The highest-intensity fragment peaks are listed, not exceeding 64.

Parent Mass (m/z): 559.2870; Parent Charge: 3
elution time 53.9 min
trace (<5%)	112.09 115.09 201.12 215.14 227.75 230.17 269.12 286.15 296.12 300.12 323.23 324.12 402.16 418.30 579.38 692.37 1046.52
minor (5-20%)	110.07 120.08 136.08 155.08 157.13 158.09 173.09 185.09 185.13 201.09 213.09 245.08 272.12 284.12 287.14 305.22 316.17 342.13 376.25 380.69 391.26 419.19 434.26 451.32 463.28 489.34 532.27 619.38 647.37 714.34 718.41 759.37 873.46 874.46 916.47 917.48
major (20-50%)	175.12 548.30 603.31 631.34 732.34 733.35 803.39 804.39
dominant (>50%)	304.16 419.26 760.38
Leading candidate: [TMTpro]-NPDELAEALDER
Confidence in the match: 0.99
Close rivals: n/a
Modified residues: a TMTpro tag on the N-terminus
Calculated mass: 1674.8385 Da
Precursor mass error: +0.4 ppm
Intensity explained: 69%
Cleavages seen: 10 of 11
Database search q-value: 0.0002
Precursor neutral mass: 1674.839 Da
Fragment ions: 112.09 = immonium R-NH3, 157.13 = internal-LA-CO, 158.09 = y1-NH3, 173.09 = internal-AE-CO, 175.12 = y1, 185.09 = internal-PD-CO, 185.13 = internal-LA, 201.09 = internal-AE, 213.09 = internal-PD, 245.08 = internal-DE, 272.12 = internal-AEA, 286.15 = y2-H2O, 287.14 = y2-NH3, 304.16 = y2, 305.22 = tag ion, 324.12 = internal-PDE-H2O, 342.13 = internal-PDE, 391.26 = a1, 402.16 = y3-NH3, 419.19 = y3, 419.26 = b1, 532.27 = y4, 603.31 = y5, 631.34 = b3, 714.34 = y6-H2O, 732.34 = y6, 760.38 = b4, 803.39 = y7, 873.46 = b5, 874.46 = b5 iso1, 916.47 = y8

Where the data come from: Sample origin: Homo sapiens. Sample conditions: material: cells. The sample was digested using trypsin. Fragmentation used: HCD.